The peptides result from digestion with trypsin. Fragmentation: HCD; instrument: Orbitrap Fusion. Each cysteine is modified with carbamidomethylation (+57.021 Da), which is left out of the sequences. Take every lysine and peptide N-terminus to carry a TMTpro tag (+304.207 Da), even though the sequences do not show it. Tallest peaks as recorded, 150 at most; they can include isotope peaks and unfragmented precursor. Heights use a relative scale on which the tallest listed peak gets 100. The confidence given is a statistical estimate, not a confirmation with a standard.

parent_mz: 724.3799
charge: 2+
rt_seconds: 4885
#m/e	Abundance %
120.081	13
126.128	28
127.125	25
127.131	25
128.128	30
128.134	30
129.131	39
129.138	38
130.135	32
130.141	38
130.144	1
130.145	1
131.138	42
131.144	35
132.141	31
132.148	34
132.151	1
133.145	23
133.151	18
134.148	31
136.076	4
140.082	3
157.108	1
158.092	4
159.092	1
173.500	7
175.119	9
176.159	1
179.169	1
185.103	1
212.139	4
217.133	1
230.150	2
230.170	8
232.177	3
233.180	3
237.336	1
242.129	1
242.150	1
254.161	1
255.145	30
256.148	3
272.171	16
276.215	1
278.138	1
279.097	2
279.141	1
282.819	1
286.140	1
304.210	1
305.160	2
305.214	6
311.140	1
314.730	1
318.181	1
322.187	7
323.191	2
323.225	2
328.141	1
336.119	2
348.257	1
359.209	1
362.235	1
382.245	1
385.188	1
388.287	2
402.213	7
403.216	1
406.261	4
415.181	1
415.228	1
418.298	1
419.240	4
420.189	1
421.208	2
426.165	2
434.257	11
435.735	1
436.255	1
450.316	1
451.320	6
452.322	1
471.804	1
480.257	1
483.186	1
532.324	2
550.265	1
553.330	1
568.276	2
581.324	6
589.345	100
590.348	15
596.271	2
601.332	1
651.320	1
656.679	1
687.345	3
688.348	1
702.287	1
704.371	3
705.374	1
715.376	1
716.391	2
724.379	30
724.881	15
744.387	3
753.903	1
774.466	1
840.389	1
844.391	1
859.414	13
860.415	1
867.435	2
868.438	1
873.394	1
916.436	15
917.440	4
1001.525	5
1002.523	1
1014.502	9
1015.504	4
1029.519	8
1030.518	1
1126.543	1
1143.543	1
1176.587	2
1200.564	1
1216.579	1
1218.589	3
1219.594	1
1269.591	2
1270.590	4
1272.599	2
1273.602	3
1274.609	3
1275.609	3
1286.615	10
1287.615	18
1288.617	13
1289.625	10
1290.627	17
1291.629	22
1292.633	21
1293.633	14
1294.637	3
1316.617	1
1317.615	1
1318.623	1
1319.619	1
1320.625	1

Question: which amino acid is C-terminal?
Arginine, i.e. R.

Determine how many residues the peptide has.
It has 9 residues.

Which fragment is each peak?
- y1, 175.119
- y2, 272.171
- y3, 419.240
- y4, 532.324
- y5, 589.345
- y6, 704.371
- y7, 867.435
- y8, 1014.502
- b1, 434.257
- b2, 581.324
- b3, 744.387
- b4, 859.414
- b5, 916.436
- b6, 1029.519
- b7, 1176.587
- y1-H2O, 157.108
- y1-NH3, 158.092
- y2-H2O, 254.161
- y2-NH3, 255.145
- y3-NH3, 402.213
- y6-NH3, 687.345
- a1, 406.261
- a2, 553.330
- a3, 716.391
- a6, 1001.525
- prec-H2O²⁺, 715.376
- prec²⁺, 724.379
- internal YD, 279.097
- internal DGL, 286.140
- internal FY, 311.140
- internal GLF, 318.181
- internal YDG, 336.119
- internal FYD, 426.165
- internal FYDG, 483.186
- F immonium, 120.081
- Y immonium, 136.076
- tag ion, 305.214
- reporter, 126.128
- reporter, 127.125
- reporter, 127.131
- reporter, 128.128
- reporter, 128.134
- reporter, 129.131
- reporter, 129.138
- reporter, 130.135
- reporter, 130.141
- reporter, 130.144
- reporter, 130.145
- reporter, 131.138
- reporter, 131.144
- reporter, 132.141
- reporter, 132.148
- reporter, 132.151
- reporter, 133.145
- reporter, 133.151
- reporter, 134.148
- y2-NH3 isotope, 256.148
- y3-NH3 isotope, 403.216
- y5 isotope, 590.348
- y6-NH3 isotope, 688.348
- y6 isotope, 705.374
- prec²⁺ isotope, 724.881
- b4 isotope, 860.415
- y7 isotope, 868.438
- b5 isotope, 917.440
- a6 isotope, 1002.523
- y8 isotope, 1015.504
- b6 isotope, 1030.518

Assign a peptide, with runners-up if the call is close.
- EFYDGLFPR | 0.99

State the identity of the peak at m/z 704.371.
m/z 704.371 is due to y6, that is, the last 6 residues (DGLFPR), charge 1+.